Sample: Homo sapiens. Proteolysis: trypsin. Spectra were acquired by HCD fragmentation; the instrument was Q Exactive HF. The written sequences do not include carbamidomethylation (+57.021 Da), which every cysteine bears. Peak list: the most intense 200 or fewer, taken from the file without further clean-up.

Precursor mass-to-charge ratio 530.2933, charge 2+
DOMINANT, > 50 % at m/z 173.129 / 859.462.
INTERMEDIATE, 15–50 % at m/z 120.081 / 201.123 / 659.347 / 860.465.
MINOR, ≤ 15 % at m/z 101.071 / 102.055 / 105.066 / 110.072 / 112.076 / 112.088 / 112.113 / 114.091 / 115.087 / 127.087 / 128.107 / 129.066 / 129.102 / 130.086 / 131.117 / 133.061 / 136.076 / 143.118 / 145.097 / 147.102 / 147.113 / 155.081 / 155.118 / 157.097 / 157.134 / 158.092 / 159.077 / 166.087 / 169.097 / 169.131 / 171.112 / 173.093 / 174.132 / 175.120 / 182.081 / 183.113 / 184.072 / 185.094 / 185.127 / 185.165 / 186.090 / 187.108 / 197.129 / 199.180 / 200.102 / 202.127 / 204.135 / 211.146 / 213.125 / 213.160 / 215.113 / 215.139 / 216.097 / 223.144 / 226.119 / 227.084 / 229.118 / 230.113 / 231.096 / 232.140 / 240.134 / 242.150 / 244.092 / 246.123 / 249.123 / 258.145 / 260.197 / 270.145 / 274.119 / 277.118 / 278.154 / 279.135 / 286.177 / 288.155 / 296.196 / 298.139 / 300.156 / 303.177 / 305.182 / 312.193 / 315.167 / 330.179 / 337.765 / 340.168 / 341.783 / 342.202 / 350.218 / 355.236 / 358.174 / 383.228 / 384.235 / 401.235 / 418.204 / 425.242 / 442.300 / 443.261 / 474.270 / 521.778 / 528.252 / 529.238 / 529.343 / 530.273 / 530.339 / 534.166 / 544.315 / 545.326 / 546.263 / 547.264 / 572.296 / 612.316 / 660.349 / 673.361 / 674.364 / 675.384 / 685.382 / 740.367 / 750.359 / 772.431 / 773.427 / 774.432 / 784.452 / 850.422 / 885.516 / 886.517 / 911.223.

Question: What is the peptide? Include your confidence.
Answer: TVSLIQDAGR
Probability correct: 0.99

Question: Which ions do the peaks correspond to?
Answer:
a2 173.129
y8 859.462
b2 201.123
y6 659.347
y8 isotope 860.465
y5 546.263
y3 303.177
b3-H2O 270.145
imm(Q) 101.071
y7 772.431
y7 isotope 773.427
y4 418.204
y1 175.120
b3 288.155
a2 isotope 174.132
b4-H2O 383.228
y6 isotope 660.349
internal VS 187.108
b2-H2O 183.113
y5 isotope 547.264
b2 isotope 202.127
internal IQ 242.150
y1-NH3 158.092
internal QD 244.092
internal QD-CO 216.097
y7 2nd isotope 774.432
y2 232.140
b4 401.235
y5-H2O 528.252
imm(R-NH3) 112.088
internal VS-H2O 169.097
b4-H2O isotope 384.235
y6 2+ 330.179
internal AG 129.066
internal LIQ 355.236
precursor-NH3 2+ 521.778
y2-NH3 215.113

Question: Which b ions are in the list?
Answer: b2, b3 and b4.